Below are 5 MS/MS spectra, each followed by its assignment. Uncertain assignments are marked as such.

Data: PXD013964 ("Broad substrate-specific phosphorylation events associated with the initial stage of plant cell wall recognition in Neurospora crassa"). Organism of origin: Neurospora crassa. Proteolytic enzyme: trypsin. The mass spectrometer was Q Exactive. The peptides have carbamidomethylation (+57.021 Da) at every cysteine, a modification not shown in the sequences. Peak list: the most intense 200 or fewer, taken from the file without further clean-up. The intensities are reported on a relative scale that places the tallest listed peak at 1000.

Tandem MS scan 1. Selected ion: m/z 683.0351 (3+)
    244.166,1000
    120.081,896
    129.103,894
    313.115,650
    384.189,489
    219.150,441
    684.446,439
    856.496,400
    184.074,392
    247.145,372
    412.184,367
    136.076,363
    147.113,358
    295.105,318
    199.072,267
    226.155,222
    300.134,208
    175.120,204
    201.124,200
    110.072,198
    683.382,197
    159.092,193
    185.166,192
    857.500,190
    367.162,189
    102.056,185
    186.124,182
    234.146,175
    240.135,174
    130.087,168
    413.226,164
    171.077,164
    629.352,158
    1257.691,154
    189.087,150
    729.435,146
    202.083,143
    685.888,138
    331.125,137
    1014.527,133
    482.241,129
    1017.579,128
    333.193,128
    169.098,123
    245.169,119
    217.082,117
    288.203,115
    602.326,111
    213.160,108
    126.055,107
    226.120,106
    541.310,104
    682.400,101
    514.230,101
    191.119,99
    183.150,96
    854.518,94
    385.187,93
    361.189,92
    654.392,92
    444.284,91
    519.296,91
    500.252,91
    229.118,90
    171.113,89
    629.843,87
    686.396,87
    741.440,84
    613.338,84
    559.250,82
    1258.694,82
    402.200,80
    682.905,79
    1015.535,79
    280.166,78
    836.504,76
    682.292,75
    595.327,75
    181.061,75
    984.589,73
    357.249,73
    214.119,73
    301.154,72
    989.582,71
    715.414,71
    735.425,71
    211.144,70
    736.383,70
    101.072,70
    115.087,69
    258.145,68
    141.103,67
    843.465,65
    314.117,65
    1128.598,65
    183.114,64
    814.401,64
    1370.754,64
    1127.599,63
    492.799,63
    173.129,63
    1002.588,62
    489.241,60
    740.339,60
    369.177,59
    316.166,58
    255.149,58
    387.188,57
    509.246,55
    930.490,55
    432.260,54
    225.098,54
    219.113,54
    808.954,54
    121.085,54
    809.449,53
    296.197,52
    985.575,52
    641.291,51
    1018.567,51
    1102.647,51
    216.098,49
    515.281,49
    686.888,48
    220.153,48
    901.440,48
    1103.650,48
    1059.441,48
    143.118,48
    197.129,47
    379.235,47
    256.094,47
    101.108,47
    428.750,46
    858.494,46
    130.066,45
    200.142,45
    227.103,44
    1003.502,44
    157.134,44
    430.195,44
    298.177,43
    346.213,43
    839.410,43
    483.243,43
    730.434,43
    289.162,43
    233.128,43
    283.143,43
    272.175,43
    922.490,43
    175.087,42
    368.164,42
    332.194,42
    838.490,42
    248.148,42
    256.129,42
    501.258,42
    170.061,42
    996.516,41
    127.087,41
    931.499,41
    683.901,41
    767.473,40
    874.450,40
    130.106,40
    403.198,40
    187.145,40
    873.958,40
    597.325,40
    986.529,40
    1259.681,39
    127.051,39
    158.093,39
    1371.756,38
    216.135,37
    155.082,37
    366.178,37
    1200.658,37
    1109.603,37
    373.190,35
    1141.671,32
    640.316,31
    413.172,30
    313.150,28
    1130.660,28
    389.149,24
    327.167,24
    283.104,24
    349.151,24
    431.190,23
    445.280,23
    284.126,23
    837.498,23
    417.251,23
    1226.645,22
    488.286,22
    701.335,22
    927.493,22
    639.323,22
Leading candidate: WLSERYPAISQLIAENR at M+1 - low / TVSRPTSWNGRAFRSVPK at M+1 - very low
Another sequence also explains some of the peaks.
Assignments, assuming the first:
ion	m/z
y1+	175.120
y2+	289.162
y4+	489.241
y5+	602.326
y6+	715.414
y7+	843.465
y8+	930.490
y15++	873.958
b8+	1003.502
y1-NH3+	158.093
y7-H2O++	413.226
y11-H2O++	597.325
b16-H2O++	927.493
a2+	272.175
Imm-Q	101.072
Imm-E	102.056
Imm-Y	136.076
Imm-W	159.092
y8+ 13C	931.499

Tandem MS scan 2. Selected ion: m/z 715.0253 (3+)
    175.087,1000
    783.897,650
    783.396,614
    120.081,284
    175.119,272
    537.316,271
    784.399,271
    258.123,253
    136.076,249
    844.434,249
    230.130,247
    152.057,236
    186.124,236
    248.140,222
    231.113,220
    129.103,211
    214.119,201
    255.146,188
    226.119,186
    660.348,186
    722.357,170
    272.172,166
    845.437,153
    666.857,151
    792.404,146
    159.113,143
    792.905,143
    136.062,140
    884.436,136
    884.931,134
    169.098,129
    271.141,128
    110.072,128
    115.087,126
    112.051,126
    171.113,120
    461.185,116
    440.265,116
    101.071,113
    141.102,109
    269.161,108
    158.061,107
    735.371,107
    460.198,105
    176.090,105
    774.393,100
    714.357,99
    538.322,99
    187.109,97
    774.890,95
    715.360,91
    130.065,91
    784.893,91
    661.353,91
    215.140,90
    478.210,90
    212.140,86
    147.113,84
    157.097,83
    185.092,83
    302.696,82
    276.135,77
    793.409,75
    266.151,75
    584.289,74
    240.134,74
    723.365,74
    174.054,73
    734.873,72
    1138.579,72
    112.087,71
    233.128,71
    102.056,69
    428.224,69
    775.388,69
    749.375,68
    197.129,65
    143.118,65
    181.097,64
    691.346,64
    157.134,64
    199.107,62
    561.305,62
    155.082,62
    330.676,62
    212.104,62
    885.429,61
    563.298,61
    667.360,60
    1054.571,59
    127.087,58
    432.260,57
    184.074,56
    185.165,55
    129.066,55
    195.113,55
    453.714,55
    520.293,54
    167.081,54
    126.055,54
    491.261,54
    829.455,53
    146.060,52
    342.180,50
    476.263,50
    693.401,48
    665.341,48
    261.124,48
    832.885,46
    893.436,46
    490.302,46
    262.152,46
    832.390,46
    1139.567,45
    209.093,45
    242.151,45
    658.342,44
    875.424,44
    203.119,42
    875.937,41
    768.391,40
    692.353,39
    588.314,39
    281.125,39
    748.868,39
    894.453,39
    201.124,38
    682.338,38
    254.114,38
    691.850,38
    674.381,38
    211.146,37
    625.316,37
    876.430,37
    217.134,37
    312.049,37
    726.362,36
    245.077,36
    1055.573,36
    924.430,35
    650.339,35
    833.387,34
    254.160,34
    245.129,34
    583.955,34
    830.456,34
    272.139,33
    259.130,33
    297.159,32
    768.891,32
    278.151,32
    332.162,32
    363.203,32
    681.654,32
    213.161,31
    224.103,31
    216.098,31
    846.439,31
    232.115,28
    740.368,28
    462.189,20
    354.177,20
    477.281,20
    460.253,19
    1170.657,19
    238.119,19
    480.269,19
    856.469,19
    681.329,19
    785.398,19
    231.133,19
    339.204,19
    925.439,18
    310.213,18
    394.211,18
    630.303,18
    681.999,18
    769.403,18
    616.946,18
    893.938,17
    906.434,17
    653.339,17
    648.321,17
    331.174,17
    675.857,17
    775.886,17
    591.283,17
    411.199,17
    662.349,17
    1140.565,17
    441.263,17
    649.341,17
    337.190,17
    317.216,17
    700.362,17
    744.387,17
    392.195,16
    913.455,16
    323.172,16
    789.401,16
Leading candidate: not identified

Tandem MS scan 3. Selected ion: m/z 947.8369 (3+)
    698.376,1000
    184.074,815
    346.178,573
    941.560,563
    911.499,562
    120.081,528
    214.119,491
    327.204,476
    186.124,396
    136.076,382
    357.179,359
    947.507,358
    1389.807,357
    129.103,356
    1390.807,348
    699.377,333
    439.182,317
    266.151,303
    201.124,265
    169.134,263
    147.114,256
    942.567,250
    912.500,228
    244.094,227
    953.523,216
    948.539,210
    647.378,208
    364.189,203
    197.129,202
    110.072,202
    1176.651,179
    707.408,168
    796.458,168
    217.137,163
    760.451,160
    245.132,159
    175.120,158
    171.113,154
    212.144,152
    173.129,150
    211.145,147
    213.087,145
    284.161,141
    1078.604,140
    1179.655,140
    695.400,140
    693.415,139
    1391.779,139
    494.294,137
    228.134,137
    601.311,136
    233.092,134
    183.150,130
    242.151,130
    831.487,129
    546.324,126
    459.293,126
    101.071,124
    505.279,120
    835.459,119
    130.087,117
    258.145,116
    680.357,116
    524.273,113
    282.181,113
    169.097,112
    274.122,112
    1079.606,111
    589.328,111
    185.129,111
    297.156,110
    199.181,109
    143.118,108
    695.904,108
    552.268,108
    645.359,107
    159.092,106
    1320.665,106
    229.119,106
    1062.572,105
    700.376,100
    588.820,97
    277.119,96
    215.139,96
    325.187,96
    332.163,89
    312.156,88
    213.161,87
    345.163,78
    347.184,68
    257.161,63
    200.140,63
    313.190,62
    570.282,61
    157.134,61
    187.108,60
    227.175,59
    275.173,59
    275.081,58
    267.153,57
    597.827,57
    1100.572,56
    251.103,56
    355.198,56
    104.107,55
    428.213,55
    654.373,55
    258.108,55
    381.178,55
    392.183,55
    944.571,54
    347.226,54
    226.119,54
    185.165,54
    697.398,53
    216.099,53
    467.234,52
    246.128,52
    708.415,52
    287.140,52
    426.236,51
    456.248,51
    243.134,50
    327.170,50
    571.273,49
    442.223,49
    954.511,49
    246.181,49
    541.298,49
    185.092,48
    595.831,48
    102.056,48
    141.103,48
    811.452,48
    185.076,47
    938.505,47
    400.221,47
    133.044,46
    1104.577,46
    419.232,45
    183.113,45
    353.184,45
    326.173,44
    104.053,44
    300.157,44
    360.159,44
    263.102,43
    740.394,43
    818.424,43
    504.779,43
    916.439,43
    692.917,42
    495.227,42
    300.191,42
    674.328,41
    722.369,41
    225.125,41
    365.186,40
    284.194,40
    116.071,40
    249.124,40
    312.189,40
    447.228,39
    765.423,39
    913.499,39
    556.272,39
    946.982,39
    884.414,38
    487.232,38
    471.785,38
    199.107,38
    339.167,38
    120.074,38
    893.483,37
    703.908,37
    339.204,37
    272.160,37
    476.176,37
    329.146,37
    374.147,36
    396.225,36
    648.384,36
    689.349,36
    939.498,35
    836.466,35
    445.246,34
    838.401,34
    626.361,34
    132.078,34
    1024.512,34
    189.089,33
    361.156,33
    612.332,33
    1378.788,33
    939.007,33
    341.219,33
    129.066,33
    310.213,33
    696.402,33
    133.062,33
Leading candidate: YSLMIDQIVNCLPITHPALQLMLR at M+2 - low / YSLMIDQIVN(deam)CLPITHPALQLMLR at M+1 - very low / YSLMIDQ(deam)IVNCLPITHPALQLMLR at M+1 - very low
The 1 Da shift has two readings: isotope or deamidation.
Assignments, assuming the first:
ion	m/z
y1+	175.120
y8+	941.560
y9+	1078.604
y10+	1179.655
y12+	1389.807
y12++	695.400
y16++	938.505
b2+	251.103
b3+	364.189
b4+	495.227
b2-H2O+	233.092
b3-H2O+	346.178
a4+	467.234
Imm-Q	101.071
Imm-M	104.053
Imm-H	110.072
Imm-C(cam)	133.044
Imm-Y	136.076
b3-H2O+ 13C	347.184
y12++ 13C	695.904
y12++ 13C2	696.402
y16++ 13C	939.007
y8+ 13C	942.567
y9+ 13C	1079.606
y12+ 13C	1390.807

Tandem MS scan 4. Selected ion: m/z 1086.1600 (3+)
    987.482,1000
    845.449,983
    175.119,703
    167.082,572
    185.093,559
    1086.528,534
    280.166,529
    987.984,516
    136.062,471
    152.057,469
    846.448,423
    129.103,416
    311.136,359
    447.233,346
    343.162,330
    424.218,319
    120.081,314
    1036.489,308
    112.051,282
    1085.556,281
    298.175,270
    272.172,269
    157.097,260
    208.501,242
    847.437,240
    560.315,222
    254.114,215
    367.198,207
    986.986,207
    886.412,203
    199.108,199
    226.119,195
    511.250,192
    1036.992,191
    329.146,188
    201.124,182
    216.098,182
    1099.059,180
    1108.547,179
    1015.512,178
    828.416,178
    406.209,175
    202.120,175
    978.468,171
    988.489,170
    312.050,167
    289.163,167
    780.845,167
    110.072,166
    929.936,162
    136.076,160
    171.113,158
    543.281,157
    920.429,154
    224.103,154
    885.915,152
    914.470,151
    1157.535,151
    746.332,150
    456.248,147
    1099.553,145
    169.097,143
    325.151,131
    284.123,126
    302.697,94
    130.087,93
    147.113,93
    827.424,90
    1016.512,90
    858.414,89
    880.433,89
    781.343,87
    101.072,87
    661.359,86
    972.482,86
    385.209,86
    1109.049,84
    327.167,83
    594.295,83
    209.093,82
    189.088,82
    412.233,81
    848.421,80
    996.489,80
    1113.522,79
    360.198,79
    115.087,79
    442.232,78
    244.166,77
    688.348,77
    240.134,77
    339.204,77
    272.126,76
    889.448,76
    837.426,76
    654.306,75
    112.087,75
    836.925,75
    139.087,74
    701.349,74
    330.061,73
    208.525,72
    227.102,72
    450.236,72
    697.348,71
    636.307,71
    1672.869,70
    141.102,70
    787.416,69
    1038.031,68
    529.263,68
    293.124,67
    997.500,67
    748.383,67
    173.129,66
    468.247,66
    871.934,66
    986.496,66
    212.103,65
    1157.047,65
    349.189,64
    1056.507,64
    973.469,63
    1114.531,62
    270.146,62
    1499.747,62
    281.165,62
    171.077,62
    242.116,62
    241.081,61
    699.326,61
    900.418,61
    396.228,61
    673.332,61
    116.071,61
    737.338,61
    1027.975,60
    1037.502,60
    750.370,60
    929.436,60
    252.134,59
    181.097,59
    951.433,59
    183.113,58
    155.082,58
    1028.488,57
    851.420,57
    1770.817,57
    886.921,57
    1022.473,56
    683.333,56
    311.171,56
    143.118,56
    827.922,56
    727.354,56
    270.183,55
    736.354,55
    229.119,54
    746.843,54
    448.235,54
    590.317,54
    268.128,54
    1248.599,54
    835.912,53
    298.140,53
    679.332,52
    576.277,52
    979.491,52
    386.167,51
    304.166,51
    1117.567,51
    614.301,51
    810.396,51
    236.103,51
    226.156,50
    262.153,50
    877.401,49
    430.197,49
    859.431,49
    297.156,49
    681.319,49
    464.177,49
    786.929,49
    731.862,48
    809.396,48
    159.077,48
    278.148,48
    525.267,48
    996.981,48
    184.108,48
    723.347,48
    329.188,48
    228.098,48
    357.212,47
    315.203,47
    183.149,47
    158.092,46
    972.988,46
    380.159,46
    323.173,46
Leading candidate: GSPSLSTSQPSSAISPLS(ph)PSGHTS(ph)PSTLSANR at M+1 - high
Modifications: phosphorylation on S18 and phosphorylation on S24
Assignments:
ion	m/z
y1+	175.119
y2+	289.163
y3+	360.198
y4+	447.233
y5+	560.315
y6+	661.359
y7+	748.383
y8+	845.449
y14++	746.332
b3+	242.116
b4+	329.146
b5+	442.232
b6+	529.263
y1-NH3+	158.092
y5-NH3+	543.281
y8-NH3+	828.416
y9-H3PO4+	914.470
y10-H3PO4+	1015.512
y14-H3PO4++	697.348
y14-H2O++	737.338
y15-H3PO4++	780.845
y17-H3PO4+	1770.817
y17-H3PO4++	885.915
y18-H3PO4++	929.436
b3-H2O+	224.103
b4-H2O+	311.136
b5-H2O+	424.218
b6-H2O+	511.250
b8-H2O+	699.326
b23-H2O++	1113.522
int SPS-H2O	254.114
int SPS	272.126
int PSL-H2O	280.166
int PSL	298.175
int PSSA	343.162
int SPSL	385.209
int PSSAI	456.248
Imm-Q	101.072
Imm-H	110.072
Imm-R-NH3	112.087
y4+ 13C	448.235
y15-H3PO4++ 13C	781.343
y8+ 13C	846.448
y17-H3PO4++ 13C	886.412
y17-H3PO4++ 13C2	886.921
y18-H3PO4++ 13C	929.936
y10-H3PO4+ 13C	1016.512

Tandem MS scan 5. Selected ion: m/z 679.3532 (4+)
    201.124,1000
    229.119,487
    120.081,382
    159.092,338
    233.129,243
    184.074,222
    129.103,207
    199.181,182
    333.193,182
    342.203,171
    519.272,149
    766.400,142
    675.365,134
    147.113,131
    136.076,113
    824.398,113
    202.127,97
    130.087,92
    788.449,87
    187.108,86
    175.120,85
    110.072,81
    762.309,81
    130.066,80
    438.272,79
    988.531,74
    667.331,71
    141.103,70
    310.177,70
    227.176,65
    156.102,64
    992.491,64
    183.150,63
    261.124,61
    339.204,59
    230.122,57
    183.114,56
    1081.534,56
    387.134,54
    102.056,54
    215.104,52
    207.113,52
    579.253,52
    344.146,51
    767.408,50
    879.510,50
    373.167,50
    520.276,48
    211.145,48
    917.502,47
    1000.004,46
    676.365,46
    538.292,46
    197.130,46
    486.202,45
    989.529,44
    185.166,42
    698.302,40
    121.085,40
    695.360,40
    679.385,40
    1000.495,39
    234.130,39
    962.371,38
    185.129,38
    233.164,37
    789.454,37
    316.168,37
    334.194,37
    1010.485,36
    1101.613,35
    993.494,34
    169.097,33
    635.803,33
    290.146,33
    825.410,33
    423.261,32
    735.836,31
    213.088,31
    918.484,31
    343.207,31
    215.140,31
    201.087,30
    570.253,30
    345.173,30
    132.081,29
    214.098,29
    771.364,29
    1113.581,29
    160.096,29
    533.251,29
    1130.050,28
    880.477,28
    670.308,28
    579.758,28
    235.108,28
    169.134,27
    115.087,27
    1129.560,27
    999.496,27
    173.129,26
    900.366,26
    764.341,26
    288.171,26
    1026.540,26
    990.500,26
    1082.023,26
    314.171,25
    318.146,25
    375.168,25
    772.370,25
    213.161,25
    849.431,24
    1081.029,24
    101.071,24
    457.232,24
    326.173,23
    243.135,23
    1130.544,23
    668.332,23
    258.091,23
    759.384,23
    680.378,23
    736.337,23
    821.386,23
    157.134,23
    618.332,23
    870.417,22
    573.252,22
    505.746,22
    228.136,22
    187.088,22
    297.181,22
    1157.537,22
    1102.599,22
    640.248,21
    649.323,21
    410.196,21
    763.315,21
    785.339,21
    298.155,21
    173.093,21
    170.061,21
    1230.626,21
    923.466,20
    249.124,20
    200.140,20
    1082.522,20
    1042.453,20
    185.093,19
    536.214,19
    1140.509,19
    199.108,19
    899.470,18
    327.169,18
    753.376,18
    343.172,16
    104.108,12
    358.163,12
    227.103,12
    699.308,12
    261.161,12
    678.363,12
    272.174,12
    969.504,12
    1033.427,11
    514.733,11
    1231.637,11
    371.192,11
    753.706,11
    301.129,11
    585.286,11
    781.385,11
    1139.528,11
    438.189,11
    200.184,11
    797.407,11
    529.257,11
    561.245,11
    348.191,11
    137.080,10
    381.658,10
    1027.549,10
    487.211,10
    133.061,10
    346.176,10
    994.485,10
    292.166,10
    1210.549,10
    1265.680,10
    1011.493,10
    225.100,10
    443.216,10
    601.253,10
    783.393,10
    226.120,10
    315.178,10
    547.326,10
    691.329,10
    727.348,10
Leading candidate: DIILPYGGWHSDKELAEIGVWWK at M+2 - very high
Modifications: none
Assignments:
ion	m/z
y1+	147.113
y2+	333.193
y3+	519.272
y5+	675.365
y6+	788.449
y8+	988.531
y9+	1101.613
y14++	849.431
y17++	999.496
y18++	1081.029
y19++	1129.560
y19+++	753.376
b2+	229.119
b3+	342.203
y1-H2O+	129.103
y1-NH3+	130.087
y2-NH3+	316.168
y7-H2O+	899.470
y17-H2O++	990.500
a2+	201.124
int LA-CO	157.134
int AE-CO	173.093
int LP-CO	183.150
int LA	185.129
int II-CO	199.181
int AE	201.087
int LP	211.145
int EL-CO	215.140
int HS	225.100
int II	227.176
int PY-CO	233.129
int EL	243.135
int PY	261.124
int GGW	301.129
int ELA	314.171
int PYG	318.146
int WW-CO	345.173
int AEIG	371.192
int WW	373.167
int PYGG	375.168
int GGWH	438.189
int ELAE	443.216
int GVWW	529.257
int PYGGW	561.245
int PYGGWH	698.302
Imm-E	102.056
Imm-H	110.072
Imm-Y	136.076
Imm-W	159.092
Imm-Y 13C	137.080
Imm-W 13C	160.096
int II-CO 13C	200.184
a2+ 13C	202.127
b2+ 13C	230.122
int PY-CO 13C	234.130
y2+ 13C	334.194
b3+ 13C	343.207
int WW-CO 13C	346.176
y3+ 13C	520.276
y5+ 13C	676.365
int PYGGWH 13C	699.308
y19+++ 13C	753.706
y6+ 13C	789.454
y8+ 13C	989.529
y17++ 13C	1000.004
y18++ 13C	1081.534